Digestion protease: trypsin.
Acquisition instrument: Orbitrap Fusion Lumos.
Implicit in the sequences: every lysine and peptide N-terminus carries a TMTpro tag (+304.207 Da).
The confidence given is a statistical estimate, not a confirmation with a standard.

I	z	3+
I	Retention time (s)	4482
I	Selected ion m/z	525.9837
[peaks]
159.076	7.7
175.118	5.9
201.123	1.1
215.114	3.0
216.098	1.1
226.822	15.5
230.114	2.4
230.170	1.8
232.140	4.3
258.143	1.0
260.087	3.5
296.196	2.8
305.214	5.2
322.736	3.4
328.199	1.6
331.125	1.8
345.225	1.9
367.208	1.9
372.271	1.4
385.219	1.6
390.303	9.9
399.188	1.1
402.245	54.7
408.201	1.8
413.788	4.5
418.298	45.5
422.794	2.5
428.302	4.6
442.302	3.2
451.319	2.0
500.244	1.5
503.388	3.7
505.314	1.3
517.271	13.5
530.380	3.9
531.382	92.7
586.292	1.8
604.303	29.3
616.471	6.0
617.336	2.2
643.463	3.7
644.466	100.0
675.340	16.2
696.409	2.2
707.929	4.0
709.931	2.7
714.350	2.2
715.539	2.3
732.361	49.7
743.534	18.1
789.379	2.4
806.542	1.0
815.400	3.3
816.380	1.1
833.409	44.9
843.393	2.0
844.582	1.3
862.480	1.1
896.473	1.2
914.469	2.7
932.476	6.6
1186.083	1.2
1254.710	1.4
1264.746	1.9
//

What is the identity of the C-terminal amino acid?
R, arginine.

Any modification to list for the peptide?
No.

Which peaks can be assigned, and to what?
159.076 = internal TG, 175.118 = y1, 201.123 = internal VT, 215.114 = y2-NH3, 216.098 = internal GAS, 230.114 = internal TGA, 232.140 = y2, 258.143 = internal VTG, 260.087 = internal SDG, 305.214 = intact tag, 328.199 = y3-NH3, 331.125 = internal GASD, 345.225 = y3, 385.219 = y4-NH3, 390.303 = a1, 402.245 = y4, 408.201 = y9-H2O²⁺, 418.298 = b1, 500.244 = y5-NH3, 503.388 = a2, 517.271 = y5, 531.382 = b2, 586.292 = y6-H2O, 604.303 = y6, 616.471 = a3, 644.466 = b3, 675.340 = y7, 714.350 = y8-H2O, 715.539 = a4, 732.361 = y8, 743.534 = b4, 815.400 = y9-H2O, 816.380 = y9-NH3, 833.409 = y9, 844.582 = b5, 914.469 = y10-H2O, 932.476 = y10

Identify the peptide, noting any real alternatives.
- IILVTGASDGIGR [very high]

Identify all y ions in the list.
y1, y2, y3, y4, y5, y6, y7, y8, y9 and y10.

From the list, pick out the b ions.
b1, b2, b3, b4 and b5.

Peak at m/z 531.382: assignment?
That peak, m/z 531.382, is b2: the first 2 residues (II), charge 1+.